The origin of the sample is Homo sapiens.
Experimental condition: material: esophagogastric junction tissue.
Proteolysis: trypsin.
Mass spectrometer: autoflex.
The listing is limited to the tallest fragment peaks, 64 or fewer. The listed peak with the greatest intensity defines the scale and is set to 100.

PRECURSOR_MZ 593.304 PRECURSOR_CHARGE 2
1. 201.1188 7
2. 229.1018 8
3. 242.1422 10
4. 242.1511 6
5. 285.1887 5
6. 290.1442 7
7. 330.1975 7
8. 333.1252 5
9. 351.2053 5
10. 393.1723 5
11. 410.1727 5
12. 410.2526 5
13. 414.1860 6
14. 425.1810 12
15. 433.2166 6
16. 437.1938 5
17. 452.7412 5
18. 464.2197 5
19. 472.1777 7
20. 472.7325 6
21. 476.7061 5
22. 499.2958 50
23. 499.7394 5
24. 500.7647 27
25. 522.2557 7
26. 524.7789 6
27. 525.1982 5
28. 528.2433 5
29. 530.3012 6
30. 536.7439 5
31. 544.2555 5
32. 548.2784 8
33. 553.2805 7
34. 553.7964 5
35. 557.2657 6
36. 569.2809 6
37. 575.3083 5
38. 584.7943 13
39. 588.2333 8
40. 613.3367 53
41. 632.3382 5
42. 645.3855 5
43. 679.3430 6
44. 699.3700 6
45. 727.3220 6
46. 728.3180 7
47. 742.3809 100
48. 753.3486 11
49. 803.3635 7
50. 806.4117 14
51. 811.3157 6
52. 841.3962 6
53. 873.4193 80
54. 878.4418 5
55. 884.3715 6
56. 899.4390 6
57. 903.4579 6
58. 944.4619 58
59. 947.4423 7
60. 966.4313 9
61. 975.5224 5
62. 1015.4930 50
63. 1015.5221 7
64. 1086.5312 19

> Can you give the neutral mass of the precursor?
In daltons, 1184.593, from (m/z − 1.00728) × 2.

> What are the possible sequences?
VAAAMENPNLR, near certain

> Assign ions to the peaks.
242.15: b3, 464.22: y8-NH3^2, 472.73: y8^2, 499.30: y4, 499.74: y9-NH3^2, 584.79: prec-NH3^2, 613.34: y5, 742.38: y6, 873.42: y7, 944.46: y8, 1015.49: y9, 1086.53: y10

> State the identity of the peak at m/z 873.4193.
The ion y7 gives the peak at m/z 873.4193; it corresponds to the last 7 residues (MENPNLR), charge 1+.

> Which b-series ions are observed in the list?
b3.

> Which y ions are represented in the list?
y4, y5, y6, y7, y8, y9 and y10.